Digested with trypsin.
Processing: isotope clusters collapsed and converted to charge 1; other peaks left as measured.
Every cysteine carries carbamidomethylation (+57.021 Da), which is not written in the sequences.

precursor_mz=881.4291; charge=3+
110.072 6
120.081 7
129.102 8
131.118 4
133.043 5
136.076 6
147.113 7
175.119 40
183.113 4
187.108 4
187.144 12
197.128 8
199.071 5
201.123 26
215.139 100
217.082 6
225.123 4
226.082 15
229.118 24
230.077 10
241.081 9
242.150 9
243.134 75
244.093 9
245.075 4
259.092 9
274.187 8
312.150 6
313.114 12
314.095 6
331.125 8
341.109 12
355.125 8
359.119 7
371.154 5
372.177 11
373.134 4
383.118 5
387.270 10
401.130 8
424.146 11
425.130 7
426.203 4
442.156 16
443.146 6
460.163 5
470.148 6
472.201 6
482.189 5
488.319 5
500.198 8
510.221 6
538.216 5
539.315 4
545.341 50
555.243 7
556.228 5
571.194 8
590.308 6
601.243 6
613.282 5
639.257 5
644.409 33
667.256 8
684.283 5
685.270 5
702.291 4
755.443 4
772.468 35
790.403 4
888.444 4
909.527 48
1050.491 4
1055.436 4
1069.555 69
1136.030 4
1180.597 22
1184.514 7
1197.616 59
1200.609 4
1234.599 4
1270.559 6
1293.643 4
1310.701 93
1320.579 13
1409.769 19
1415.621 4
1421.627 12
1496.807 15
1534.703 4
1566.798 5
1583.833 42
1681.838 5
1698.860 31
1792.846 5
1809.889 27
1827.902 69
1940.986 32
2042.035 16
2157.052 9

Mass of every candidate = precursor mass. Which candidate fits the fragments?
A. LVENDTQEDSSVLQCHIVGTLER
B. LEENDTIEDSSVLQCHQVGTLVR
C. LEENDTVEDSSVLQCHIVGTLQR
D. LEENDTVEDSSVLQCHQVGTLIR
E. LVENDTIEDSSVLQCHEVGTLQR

Answer: B

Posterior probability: 0.98
Peak labels: Imm-H = 110.072, Imm-C(cam) = 133.043, y1 = 175.119, internal-SV = 187.108, internal-DT-H2O = 199.071, a2 = 215.139, internal-DT = 217.082, b2-H2O = 225.123, internal-EN-H2O = 226.082, internal-ND = 230.077, internal-EE-H2O = 241.081, internal-LQ = 242.150, b2 = 243.134, internal-EN = 244.093, internal-ED = 245.075, internal-EE = 259.092, y2 = 274.187, internal-NDT-H2O = 313.114, internal-NDT = 331.125, internal-END-H2O = 341.109, internal-EEN-H2O = 355.125, internal-END = 359.119, b3 = 372.177, internal-EEN = 373.134, y3 = 387.270, y4 = 488.319, y5 = 545.341, y10-H2O++ = 590.308, b5 = 601.243, y6 = 644.409, b6-H2O = 684.283, b6-NH3 = 685.270, b6 = 702.291, y7-NH3 = 755.443, y7 = 772.468, y8 = 909.527, y9 = 1069.555, y10-NH3 = 1180.597, y10 = 1197.616, y11 = 1310.701, y12 = 1409.769, y13 = 1496.807, y14-NH3 = 1566.798, y14 = 1583.833, y15-NH3 = 1681.838, y15 = 1698.860, y16-H2O = 1809.889, y16 = 1827.902, y17 = 1940.986, y18 = 2042.035, y19 = 2157.052